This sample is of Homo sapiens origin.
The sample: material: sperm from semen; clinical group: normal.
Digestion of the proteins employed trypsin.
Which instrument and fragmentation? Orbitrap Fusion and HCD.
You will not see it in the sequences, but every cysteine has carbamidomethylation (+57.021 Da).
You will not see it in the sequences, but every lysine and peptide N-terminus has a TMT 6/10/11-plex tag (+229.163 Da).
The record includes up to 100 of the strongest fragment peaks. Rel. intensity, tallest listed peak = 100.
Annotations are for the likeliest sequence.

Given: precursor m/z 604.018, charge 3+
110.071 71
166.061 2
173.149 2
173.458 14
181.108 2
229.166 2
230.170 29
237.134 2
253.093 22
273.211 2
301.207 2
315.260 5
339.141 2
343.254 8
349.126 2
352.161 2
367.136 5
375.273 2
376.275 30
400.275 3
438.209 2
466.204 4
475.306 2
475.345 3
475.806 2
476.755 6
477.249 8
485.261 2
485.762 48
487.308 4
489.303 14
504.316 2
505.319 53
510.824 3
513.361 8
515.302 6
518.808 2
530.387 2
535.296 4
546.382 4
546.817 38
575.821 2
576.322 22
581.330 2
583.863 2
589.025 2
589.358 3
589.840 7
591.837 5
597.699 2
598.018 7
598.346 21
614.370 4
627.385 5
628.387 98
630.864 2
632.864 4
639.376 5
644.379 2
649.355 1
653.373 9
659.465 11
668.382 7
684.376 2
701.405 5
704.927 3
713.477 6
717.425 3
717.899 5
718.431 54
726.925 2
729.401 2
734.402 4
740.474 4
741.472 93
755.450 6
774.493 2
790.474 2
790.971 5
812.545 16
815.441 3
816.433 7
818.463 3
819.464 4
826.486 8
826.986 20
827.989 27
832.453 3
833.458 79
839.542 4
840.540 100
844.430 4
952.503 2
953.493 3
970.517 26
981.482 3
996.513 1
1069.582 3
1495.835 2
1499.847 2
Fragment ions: 376.28 y1 +K, 505.32 y2 +E, 718.43 y4 +NV, 833.46 y5 +D, 970.52 y6 +H, 485.76 y6++, 1069.58 y7 +V, 535.30 y7++, 591.84 y8++ +L, 649.36 y9++ +D, 734.40 y11++ +GI, 343.25 b1 +I, 400.28 b2 +G, 513.36 b3 +I, 628.39 b4 +D, 741.47 b5 +L, 840.54 b6 +V, 489.30 b7++ +H, 546.82 b8++ +D, 653.37 b10++ +NV, 717.90 b11++ +E, 487.31 y2-H2O, 701.41 y4-NH3, 815.44 y5-H2O, 816.43 y5-NH3, 952.50 y6-H2O, 953.49 y6-NH3, 476.76 y6-H2O++, 477.25 y6-NH3++, 315.26 a1, 713.48 a5, 812.55 a6, 598.02 parent-H2O+++, 598.35 parent-NH3+++, 237.13 internal VH, 253.09 internal HD, 352.16 internal VHD, 367.14 internal HDN, 466.20 internal VHDN, 110.07 immonium H, 230.17 cleaved tag
First choice: IGIDLVHDNVEK
Chance of being right: 90%
Elemental formula: C75[13C]8H138N18[15N]2O24; Monoisotopic mass: 1809.0402 Da; Cleavages seen: 10 of 11; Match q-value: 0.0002; From protein: Tektin-5 (TEKT5, Q96M29); Residues: 201-212; Species: Homo sapiens; Observed mass: 1809.032 Da; Residues the ladder does not order: N9-V10